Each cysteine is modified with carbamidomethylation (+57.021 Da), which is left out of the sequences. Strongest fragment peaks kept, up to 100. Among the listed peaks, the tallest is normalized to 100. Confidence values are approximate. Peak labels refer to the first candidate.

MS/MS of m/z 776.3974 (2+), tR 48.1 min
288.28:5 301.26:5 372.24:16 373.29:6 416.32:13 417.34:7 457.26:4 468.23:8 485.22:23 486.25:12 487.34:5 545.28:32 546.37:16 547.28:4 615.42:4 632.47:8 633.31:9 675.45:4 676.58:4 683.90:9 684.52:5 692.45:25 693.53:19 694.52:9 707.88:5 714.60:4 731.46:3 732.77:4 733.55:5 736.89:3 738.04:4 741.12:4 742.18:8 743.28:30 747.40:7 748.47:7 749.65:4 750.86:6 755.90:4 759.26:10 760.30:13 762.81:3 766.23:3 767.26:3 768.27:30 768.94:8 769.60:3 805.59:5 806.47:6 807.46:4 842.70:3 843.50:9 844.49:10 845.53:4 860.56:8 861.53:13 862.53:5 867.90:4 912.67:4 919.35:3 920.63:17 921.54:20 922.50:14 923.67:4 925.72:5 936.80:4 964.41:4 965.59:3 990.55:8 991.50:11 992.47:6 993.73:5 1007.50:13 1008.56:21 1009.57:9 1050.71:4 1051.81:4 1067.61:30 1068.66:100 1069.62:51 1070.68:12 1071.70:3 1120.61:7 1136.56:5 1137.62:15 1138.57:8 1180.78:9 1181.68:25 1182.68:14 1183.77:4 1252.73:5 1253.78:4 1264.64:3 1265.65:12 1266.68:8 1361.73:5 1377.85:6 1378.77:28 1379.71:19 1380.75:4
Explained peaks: 288.28 y2 | 301.26 b3 | 372.24 b4 | 416.32 y3 | 457.26 a5 | 468.23 b5-NH3 | 485.22 b5 | 545.28 y4 | 615.42 b6-NH3 | 632.47 b6 | 675.45 y5-NH3 | 692.45 y5 | 747.40 b7 | 768.27 p-NH3(2+) | 805.59 y6 | 843.50 b8-NH3 | 860.56 b8 | 920.63 y7 | 990.55 b9-NH3 | 1007.50 b9 | 1067.61 y8 | 1136.56 b10 | 1180.78 y9 | 1264.64 b11 | 1377.85 b12
Top hit: DANAIFDLFEQLR [very high, 99%]
Modifications: none; Explained intensity: 29%; Cleavages seen: 10 of 12; From protein: Hypothetical_protein_-_conserved (LINF_340013300, A0A6L0XYQ8); Location: 455-467; Protein's organism: Leishmania infantum; Measured neutral mass: 1550.780 Da; Residues the ladder does not order: D1-N3

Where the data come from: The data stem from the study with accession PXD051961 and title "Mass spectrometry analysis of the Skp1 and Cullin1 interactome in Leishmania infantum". Origin (species): Leishmania infantum. The sample: material: promastigote cells; genotype: parental Cas9 T7 (untagged control); treatment: anti-myc pull-down, no bait (control); extract: anti-myc immunoprecipitate, on-bead tryptic digest. Digestion protease: trypsin. Spectra were recorded on LTQ Orbitrap Velos using CID fragmentation. The fragment scans are low resolution (about ±0.5 m/z).